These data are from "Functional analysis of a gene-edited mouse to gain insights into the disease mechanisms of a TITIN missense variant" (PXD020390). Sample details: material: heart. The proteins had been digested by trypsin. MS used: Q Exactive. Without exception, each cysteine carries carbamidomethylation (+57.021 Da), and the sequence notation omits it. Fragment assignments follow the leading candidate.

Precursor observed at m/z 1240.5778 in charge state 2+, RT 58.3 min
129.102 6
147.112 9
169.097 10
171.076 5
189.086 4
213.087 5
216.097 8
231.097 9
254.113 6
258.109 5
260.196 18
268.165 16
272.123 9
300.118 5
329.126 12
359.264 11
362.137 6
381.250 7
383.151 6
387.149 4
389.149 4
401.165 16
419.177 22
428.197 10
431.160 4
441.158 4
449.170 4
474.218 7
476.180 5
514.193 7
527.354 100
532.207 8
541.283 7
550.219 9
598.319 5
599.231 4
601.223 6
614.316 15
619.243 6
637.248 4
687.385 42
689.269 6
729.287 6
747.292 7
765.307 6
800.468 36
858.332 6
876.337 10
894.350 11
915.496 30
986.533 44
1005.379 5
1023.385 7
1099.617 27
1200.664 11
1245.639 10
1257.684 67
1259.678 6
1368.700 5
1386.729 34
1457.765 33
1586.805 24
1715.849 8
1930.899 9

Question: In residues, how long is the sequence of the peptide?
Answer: Length: 23 residues.

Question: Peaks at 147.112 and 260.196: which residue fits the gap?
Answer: The gap comes to 113.084. The residue that fits is leucine or isoleucine (L/I), residue mass 113.084.

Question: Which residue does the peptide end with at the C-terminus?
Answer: The residue is lysine (K).

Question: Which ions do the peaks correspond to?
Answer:
527.354,y(5)
1257.684,y(12)
986.533,y(9)
687.385,y(6)
800.468,y(7)
1386.729,y(13)
1457.765,y(14)
915.496,y(8)
1099.617,y(10)
1586.805,y(15)
419.177,b(4)
260.196,y(2)
401.165,b(4)-H2O
268.165,int(PAV)
329.126,int(CPA)
894.350,b(8)
359.264,y(3)
1200.664,y(11)
428.197,int(CPAV)
876.337,b(8)-H2O
169.097,int(PA)
272.123,b(3)-H2O
147.112,y(1)
550.219,b(5)
231.097,int(TE)
1715.849,y(16)
532.207,b(5)-H2O
216.097,int(SQ)
381.250,int(PAVL)
1023.385,b(9)
747.292,b(7)-H2O
765.307,b(7)
362.137,int(TEM)
619.243,b(6)-H2O
129.102,y(1)-H2O
1005.379,b(9)-H2O
476.180,int(EMSQ)
213.087,int(TE-H2O)
171.076,b(2)-H2O
258.109,int(QE)
449.170,int(STEM)
637.248,b(6)
387.149,int(QEE)
189.086,b(2)
389.149,int(DLC)

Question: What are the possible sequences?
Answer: TSTEMSQEEAEGTLADLCPAVLK - 99%

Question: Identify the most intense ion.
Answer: The identity of the m/z 527.354 peak is y(5): the last 5 residues (PAVLK), charge 1+.